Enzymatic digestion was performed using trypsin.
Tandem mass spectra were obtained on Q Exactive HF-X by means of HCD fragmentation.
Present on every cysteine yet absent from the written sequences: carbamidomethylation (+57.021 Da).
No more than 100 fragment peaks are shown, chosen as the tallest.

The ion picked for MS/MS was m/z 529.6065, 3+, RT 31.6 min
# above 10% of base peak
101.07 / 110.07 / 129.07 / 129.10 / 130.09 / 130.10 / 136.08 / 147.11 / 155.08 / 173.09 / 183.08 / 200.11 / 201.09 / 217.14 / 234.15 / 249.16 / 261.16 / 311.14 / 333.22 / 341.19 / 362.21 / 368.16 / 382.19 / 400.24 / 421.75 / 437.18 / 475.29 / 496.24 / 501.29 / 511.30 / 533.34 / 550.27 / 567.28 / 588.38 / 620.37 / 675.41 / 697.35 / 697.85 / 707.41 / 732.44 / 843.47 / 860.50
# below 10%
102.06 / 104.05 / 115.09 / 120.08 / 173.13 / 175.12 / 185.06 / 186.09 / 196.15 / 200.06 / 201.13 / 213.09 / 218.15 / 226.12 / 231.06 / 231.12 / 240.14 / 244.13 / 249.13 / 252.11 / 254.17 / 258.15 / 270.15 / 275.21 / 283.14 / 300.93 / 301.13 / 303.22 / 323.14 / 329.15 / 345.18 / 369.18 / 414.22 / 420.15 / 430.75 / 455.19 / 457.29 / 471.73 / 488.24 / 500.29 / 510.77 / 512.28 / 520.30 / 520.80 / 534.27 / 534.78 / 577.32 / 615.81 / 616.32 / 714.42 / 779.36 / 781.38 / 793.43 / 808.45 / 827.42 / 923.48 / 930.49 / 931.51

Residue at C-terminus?
Lysine (K).

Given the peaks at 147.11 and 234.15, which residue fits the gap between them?
Subtraction gives 87.04, which matches the residue mass of serine (S) (87.03).

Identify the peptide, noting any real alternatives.
MIHNAPN(deam)TSSSIVSK
Probability: 0.99
Lower-ranked matches: none found

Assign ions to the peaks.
{"y(1)": 147.11, "y(2)": 234.15, "y(3)": 333.22, "y(5)": 533.34, "y(6)": 620.37, "y(7)": 707.41, "y(8)": 808.45, "y(9)": 923.48, "y(10) 2+": 510.77, "b(3)": 382.19, "b(4)": 496.24, "b(5)": 567.28, "b(7)": 779.36, "y(1)-H2O": 129.10, "y(1)-NH3": 130.09, "a(2)": 217.14, "immonium M": 104.05, "immonium H": 110.07}

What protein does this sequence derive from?
Fe-S cluster assembly protein SufB (sufB, A0AAW8RE25, Carnobacterium divergens), residues 330 to 344; number of other genes with the same peptide: 1.

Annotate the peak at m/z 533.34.
Ion: y(5). m/z: 533.34. Corresponds to the last 5 residues (SIVSK), charge 1+.

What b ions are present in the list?
b3, b4, b5 and b7.

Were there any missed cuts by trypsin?
No.